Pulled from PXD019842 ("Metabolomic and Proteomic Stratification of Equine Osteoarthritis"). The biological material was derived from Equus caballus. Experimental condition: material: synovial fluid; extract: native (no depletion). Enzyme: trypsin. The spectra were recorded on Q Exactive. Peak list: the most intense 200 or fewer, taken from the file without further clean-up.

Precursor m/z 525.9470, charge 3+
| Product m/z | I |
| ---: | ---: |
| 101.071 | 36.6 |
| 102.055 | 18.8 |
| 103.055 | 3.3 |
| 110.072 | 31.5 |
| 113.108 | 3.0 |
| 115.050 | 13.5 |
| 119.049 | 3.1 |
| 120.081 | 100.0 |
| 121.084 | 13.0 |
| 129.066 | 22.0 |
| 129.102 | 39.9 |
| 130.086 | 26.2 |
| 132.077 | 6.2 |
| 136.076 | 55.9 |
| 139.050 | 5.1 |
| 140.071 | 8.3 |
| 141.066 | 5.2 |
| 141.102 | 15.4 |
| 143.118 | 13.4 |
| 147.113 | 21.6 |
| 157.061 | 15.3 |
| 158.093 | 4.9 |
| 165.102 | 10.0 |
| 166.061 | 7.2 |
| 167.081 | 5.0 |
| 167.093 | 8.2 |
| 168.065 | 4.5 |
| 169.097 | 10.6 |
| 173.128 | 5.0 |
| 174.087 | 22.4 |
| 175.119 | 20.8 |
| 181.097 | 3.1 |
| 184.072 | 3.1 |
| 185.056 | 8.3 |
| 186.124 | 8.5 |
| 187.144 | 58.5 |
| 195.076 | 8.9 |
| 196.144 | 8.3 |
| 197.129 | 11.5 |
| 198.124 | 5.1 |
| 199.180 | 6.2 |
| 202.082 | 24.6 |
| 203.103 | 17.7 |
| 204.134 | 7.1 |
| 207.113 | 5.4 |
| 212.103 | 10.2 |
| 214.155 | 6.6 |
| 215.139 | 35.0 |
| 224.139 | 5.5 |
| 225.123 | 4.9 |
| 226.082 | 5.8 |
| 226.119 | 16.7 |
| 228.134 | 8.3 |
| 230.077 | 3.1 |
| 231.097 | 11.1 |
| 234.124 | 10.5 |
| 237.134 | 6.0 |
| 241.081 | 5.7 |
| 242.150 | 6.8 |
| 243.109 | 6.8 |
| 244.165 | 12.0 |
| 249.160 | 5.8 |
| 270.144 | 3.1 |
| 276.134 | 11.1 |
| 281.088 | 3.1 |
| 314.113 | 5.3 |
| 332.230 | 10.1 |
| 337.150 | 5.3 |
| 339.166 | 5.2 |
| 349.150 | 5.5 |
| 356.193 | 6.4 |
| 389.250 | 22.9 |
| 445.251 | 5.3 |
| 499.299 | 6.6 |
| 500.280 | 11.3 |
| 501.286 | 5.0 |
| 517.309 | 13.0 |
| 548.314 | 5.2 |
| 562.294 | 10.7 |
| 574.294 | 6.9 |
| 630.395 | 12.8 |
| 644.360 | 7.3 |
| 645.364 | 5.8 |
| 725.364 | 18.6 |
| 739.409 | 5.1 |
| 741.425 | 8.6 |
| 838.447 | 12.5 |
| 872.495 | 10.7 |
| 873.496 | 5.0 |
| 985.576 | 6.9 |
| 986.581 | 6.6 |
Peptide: NSNFQLNQLQGK[Carbamidomethyl]K, favoured, 75%
Observed mass: 1574.819 Da
Peak identities:
* 101.07 = immonium Q
* 120.08 = immonium F
* 121.08 = immonium F isotope
* 129.10 = y1-H2O
* 130.09 = y1-NH3
* 147.11 = y1
* 174.09 = a2
* 184.07 = b2-H2O
* 185.06 = b2-NH3
* 202.08 = b2
* 332.23 = y2
* 349.15 = SNF internal
* 356.19 = QLN internal
* 389.25 = y3
* 499.30 = y4-H2O
* 500.28 = y4-NH3
* 501.29 = y4-NH3 isotope
* 517.31 = y4
* 630.40 = y5
* 741.43 = y6-NH3
* 872.50 = y7
* 873.50 = y7 isotope
* 985.58 = y8
* 986.58 = y8 isotope